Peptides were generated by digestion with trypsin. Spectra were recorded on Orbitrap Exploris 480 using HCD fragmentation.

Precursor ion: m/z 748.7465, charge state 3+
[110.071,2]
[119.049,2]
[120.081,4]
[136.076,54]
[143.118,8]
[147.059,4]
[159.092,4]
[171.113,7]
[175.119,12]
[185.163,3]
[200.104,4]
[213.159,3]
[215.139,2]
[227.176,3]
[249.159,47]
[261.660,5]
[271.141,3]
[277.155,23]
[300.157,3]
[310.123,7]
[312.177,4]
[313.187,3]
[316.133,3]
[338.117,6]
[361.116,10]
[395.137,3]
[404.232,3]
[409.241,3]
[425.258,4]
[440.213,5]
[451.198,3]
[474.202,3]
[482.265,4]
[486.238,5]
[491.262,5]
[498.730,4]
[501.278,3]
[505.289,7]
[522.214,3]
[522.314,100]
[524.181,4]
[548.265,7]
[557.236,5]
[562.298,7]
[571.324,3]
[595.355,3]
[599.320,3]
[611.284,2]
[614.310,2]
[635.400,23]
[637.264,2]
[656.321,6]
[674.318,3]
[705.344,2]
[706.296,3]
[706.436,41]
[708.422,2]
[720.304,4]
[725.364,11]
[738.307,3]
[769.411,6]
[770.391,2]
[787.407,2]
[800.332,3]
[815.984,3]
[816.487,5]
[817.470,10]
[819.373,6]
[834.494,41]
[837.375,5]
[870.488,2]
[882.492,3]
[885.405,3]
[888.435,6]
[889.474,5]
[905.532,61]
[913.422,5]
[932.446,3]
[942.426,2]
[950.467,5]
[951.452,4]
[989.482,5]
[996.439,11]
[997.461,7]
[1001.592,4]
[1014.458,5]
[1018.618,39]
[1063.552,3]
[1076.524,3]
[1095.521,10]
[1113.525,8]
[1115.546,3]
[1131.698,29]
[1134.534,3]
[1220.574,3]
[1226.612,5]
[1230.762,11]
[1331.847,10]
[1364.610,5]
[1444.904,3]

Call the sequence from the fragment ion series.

At charge 3+, a precursor m/z of 748.7465 gives a neutral mass of 2243.218 Da.

Starting from water plus a proton (19.018), the y series reads from the C-terminus:
y1 175.119: +156.101 = R
y2 312.177: +137.058 = H
y3 425.258: +113.081 = L/I
y4 522.314: +97.056 = P
y5 635.400: +113.086 = L/I
y6 706.436: +71.036 = A
y7 834.494: +128.058 = Q
y8 905.532: +71.038 = A
y9 1018.618: +113.086 = L/I
y10 1131.698: +113.080 = L/I
y11 1230.762: +99.064 = V
y13 1444.904: +214.142 = maybe L/I + T; order not shown
Taking the last y ion from MH+ leaves 799.32 = an unresolved gap

b series read N-terminus first; origin at a proton (1.007):
b2 277.155: +276.148 = maybe L/I + Y; order not shown
b3 440.213: +163.058 = Y
b(n) 800.332: +360.119 = an unresolved gap
b(n) 1014.458: +214.126 = maybe L/I + T; order not shown
b(n) 1113.525: +99.067 = V
b(n) 1226.612: +113.087 = L/I

Sequence with mass gaps: [gap 276.148]Y[gap 360.119][gap 214.126]VLLAQALPLHR. Read L as L or I.

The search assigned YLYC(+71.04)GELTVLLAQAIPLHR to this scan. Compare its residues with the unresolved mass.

276.148 = YL (calculated 276.147)
360.119 = C(+71.04)GE (calculated 360.110)
214.126 = LT (calculated 214.132)
The peptide's calculated mass is 2243.214 Da.

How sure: high, 90%
Interpreted peaks:
110.07: Imm-H
136.08: Imm-Y
175.12: y1
185.16: int. VL-28
200.10: int. AQ
213.16: int. VL
215.14: int. LT
227.18: int. LL
249.16: a2
261.66: y4^2
271.14: int. AQA
277.16: b2
300.16: int. GEL
310.12: int. YC(+71.04)-28
312.18: y2
313.19: int. LAQ
338.12: int. YC(+71.04)
361.12: int. C(+71.04)GE
395.14: int. YC(+71.04)G
409.24: y7-17^2
425.26: y3
440.21: b3
451.20: int. LYC(+71.04)
474.20: int. C(+71.04)GEL
505.29: y4-17
522.31: y4
524.18: int. YC(+71.04)GE
635.40: y5
706.44: y6
800.33: b6
815.98: y15^2
816.49: y15^2 M+1
817.47: y7-17
834.49: y7
905.53: y8
996.44: b8-18
1001.59: y9-17
1014.46: b8
1018.62: y9
1095.52: b9-18
1113.53: b9
1131.70: y10
1226.61: b10
1230.76: y11
1444.90: y13